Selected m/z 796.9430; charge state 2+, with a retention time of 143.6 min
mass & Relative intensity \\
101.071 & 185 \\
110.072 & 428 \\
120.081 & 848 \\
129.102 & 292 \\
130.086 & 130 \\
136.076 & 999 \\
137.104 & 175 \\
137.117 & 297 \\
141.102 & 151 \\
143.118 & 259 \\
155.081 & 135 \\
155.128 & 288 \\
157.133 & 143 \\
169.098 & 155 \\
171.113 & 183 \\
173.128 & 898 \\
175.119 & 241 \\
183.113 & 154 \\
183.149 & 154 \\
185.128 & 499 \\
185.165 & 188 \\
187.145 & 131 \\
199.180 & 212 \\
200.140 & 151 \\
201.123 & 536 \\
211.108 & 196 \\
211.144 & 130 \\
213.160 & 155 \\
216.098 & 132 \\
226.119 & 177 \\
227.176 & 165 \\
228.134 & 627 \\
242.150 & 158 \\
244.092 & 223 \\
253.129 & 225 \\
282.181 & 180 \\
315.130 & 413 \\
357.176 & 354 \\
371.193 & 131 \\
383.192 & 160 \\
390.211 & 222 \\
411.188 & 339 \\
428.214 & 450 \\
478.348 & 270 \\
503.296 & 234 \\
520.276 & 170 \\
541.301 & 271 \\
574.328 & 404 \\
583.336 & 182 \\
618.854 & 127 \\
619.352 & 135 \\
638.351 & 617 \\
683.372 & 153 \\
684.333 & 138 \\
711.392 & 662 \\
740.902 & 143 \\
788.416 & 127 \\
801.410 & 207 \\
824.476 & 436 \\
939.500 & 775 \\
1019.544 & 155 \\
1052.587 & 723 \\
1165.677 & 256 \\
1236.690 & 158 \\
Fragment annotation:
  175.119 y(1) +R
  390.211 y(4) +GSA
  503.296 y(5) +L
  574.328 y(6) +A
  711.392 y(7) +H
  824.476 y(8) +L
  939.500 y(9) +D
  1052.587 y(10) +L
  1165.677 y(11) +L
  583.336 y(11) 2+
  1236.690 y(12) +A
  618.854 y(12) 2+
  683.372 y(13) 2+ +Q[Deamidated]
  228.134 b(2) +LN
  357.176 b(3) +Q[Deamidated]
  428.214 b(4) +A
  541.301 b(5) +L
  1019.544 b(9)
  211.108 b(2)-NH3
  411.188 b(4)-NH3
  200.140 a(2)
  788.416 parent-NH3 2+
  143.118 internal LG-CO
  157.133 internal AL-CO
  171.113 internal LG
  185.128 internal AL
  199.180 internal LL-CO
  216.098 internal GSA
  227.176 internal LL
  242.150 internal ALG
  244.092 internal NQ[Deamidated]
  315.130 internal NQ[Deamidated]A
  110.072 imm H
  619.352 y(12) 2+ 13C
Proposed peptide: LNQ[Deamidated]ALLDLHALGSAR (confidence 99%)
Modified residues: deamidation on Q3
Molecular formula: C69H117N21O22
Theoretical neutral mass: 1591.8682 Da
Precursor mass error: +2.0 ppm
Matched intensity: 55%
Bonds covered: 11 of 14

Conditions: This one is from Homo sapiens. Experimental condition: material: formalin-fixed paraffin-embedded tumor tissue; clinical group: diffuse large B-cell lymphoma; mixed: patient tumor and super-SILAC cell line standard; extract: tryptic peptides, strong anion exchange fractionation. The digest was prepared with trypsin. Tandem mass spectra were obtained by HCD.